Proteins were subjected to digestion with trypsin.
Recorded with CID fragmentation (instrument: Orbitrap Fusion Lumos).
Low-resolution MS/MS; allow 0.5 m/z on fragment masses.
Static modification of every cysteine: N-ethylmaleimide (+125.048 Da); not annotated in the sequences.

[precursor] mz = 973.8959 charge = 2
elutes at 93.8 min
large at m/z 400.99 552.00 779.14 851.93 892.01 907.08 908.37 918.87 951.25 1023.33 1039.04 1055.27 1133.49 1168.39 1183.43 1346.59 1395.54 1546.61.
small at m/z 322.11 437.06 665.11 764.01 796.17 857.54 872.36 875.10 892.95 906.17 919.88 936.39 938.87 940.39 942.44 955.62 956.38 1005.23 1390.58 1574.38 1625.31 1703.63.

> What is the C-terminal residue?
R, arginine.

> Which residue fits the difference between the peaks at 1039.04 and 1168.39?
Spacing 129.35 -> glutamate (E), residue mass 129.04.

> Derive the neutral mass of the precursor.
From (m/z − 1.00728) × 2 we get 1945.777 Da.

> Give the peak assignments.
322.11 = y2 +FR; 437.06 = y3 +D; 552.00 = y4 +D; 665.11 = y5 +L; 779.14 = y6 +N; 908.37 = y7 +E; 1055.27 = y8 +F; 1183.43 = y9 +Q; 1346.59 = y10 +Y; 1574.38 = y11 +C; 1703.63 = y12 +E; 764.01 = b5; 892.01 = b6 +Q; 1039.04 = b7 +F; 1168.39 = b8 +E; 1395.54 = b10 +NL; 1625.31 = b12 +DD; 875.10 = b6-17; 892.95 = b6 isotope

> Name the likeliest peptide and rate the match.
DQECYQFENLDDFR
Probability: 0.99